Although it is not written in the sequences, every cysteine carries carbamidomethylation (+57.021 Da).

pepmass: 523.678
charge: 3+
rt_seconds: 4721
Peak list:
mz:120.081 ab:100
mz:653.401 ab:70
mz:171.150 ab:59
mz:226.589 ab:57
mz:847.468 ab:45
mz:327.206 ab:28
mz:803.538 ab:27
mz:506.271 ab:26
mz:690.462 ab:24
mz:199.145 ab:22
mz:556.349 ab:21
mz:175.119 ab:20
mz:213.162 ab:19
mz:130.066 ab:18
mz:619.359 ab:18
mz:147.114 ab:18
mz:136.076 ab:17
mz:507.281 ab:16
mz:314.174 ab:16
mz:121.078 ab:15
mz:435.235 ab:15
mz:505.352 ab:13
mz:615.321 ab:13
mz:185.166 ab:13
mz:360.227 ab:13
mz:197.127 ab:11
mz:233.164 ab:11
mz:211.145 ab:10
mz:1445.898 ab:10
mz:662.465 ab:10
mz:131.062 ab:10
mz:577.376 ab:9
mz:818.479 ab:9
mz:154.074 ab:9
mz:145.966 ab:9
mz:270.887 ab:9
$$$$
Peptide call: IPVIGPLLIPPVNVK (prob. 0.99)
Elemental formula: C77H133N17O17
Monoisotopic mass: 1568.0065 Da
Share of listed intensity explained: 28%
Backbone bonds with an ion: 8 of 14
Measured neutral mass: 1568.012 Da
Assignments: y1 at 147.114, b2 at 211.145, y6 2+ at 327.206, y3 at 360.227, y5 at 556.349, b6 at 577.376, y6 at 653.401, a7 at 662.465, b7 at 690.462, b8 at 803.538
Further peaks fit a co-eluting peptide: VVDLLAPYR, charge 2, m/z 523.31; its peaks: y1 at 175.119, b2 at 199.145, b3 at 314.174, y3 at 435.235, y5 at 619.359, y7 at 847.468

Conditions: This one is from Arabidopsis thaliana. Recorded for this sample: strain: Col-0; genotype: wild type; treatment: 15N metabolic labelling. Digestion protease: trypsin. Instrument: Orbitrap Exploris 240; fragmentation: HCD.